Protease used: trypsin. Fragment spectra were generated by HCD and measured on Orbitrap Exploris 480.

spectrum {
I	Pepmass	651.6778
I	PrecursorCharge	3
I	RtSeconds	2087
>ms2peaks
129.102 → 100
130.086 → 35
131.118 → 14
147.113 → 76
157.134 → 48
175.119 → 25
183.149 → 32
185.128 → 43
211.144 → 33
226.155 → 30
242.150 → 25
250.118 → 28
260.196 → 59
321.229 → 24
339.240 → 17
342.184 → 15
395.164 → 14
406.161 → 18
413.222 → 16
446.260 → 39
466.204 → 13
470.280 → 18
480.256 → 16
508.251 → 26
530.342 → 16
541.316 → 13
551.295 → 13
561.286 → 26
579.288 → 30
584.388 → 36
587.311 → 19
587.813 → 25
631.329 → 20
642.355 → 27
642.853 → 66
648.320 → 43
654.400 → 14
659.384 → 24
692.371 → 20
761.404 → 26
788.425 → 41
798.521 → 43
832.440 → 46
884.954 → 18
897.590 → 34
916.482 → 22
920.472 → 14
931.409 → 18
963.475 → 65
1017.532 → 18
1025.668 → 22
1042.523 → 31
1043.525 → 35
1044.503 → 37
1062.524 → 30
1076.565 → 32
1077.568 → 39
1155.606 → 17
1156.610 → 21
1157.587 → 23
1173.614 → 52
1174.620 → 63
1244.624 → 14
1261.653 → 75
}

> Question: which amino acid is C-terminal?
Arginine, R.

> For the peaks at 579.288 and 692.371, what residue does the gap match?
Between the peaks lies a gap of 113.083, matching leucine or isoleucine (L/I), for which the residue mass is 113.084.

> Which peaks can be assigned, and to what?
175.119 y1+
530.342 y4+
659.384 y5+
788.425 y6+
916.482 y7+
1017.532 y8+
1261.653 y10+
631.329 y10++
884.954 y15++
920.472 y16++
185.128 b2+
579.288 b6+
692.371 b7+
642.355 y5-NH3+
1244.624 y10-NH3+
157.134 a2+
551.295 a6+
395.164 internal-AGEH

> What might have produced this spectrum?
LAAGEHLPFTQEELNKR
Confidence in the match: 99%

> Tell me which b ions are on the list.
b2, b6 and b7.

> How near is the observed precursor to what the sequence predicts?
Calculated m/z: 651.6778; error: 0.0 ppm.